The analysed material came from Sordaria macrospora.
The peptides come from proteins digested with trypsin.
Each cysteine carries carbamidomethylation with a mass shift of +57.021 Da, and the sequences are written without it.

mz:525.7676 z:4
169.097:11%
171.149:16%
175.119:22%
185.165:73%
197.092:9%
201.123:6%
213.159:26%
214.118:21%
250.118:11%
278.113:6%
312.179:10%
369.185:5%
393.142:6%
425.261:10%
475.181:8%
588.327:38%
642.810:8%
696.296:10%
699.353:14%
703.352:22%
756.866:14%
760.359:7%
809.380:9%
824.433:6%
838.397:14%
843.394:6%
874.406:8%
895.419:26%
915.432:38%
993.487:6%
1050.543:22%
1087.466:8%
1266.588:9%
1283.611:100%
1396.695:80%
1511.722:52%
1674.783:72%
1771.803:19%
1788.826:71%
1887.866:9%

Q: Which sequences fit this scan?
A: IVVNYDIPRDPDDYIHR
Conf.: 99%

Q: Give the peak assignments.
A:
y1	175.119
a2	185.165
b2	213.159
internal-VN	214.118
internal-NY-CO	250.118
internal-NY	278.113
y2	312.179
internal-PRD	369.185
internal-NYD	393.142
y3	425.261
y4	588.327
internal-PRDPDD	696.296
b12^2+	699.353
y5	703.352
b13^2+	756.866
b14^2+	838.397
y7	915.432
y10-NH3	1266.588
y10	1283.611
y11	1396.695
y12	1511.722
y13	1674.783
y14-NH3	1771.803
y14	1788.826

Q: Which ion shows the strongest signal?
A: For m/z 1283.611, the assignment is y10: the last 10 residues (PRDPDDYIHR), charge 1+.